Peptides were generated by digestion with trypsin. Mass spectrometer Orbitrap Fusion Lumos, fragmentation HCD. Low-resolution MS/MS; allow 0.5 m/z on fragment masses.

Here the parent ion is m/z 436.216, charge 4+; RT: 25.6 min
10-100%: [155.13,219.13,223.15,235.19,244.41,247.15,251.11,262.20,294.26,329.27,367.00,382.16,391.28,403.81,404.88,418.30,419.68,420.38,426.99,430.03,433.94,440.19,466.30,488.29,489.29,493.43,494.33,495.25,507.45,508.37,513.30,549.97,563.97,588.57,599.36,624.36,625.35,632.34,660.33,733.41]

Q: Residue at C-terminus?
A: R = arginine.

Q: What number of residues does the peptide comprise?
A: 14 residues.

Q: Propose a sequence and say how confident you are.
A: HIEDHPHFIQPESR - confident, 99%

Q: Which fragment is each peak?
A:
m/z 262.20: y2 +SR
m/z 391.28: y3 +E
m/z 488.29: y4 +P
m/z 624.36: y10++
m/z 251.11: b2 +HI
m/z 632.34: b5 +EDH
m/z 433.94: b7++ +PH
m/z 563.97: b9++ +FI
m/z 599.36: y5-NH3
m/z 223.15: a2
m/z 507.45: y8++ or b8++
m/z 489.29: y4 iso1

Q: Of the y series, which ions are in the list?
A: y2, y3, y4 and y10.